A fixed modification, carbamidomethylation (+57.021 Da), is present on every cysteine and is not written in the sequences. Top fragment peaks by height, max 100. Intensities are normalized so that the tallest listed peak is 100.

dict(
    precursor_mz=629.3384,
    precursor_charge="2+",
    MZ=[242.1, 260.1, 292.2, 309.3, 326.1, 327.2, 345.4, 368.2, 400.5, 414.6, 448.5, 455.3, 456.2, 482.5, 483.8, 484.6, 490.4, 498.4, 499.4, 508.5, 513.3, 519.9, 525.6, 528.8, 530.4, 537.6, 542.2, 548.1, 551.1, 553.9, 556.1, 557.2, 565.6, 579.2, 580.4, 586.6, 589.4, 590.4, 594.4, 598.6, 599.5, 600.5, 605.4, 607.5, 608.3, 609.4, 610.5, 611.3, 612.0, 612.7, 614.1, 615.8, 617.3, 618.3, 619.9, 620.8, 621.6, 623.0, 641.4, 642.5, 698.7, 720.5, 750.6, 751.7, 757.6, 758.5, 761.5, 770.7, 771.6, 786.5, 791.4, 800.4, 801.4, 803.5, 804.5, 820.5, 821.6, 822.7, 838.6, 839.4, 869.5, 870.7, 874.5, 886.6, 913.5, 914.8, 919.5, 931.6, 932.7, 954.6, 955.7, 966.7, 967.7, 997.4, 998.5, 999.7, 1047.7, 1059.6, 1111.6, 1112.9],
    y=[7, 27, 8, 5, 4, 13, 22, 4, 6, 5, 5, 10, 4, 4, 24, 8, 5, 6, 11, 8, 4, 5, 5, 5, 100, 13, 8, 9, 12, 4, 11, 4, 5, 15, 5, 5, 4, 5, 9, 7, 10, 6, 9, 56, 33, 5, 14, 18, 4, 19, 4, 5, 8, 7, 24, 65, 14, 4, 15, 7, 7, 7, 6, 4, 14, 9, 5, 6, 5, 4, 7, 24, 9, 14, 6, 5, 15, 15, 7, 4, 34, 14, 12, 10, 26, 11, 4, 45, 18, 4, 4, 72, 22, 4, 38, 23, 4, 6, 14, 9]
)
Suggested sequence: no peptide assigned

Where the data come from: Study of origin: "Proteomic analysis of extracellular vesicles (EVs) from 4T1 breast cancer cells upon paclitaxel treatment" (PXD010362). Sample source (organism): Mus musculus. Sample details: strain: 4T1; material: extracellular vesicles; treatment: paclitaxel; time: 72 h; medium: EV-depleted medium with 5% FBS. Which instrument? LTQ Orbitrap Elite. MS2 resolution: low (0.5 m/z tolerance).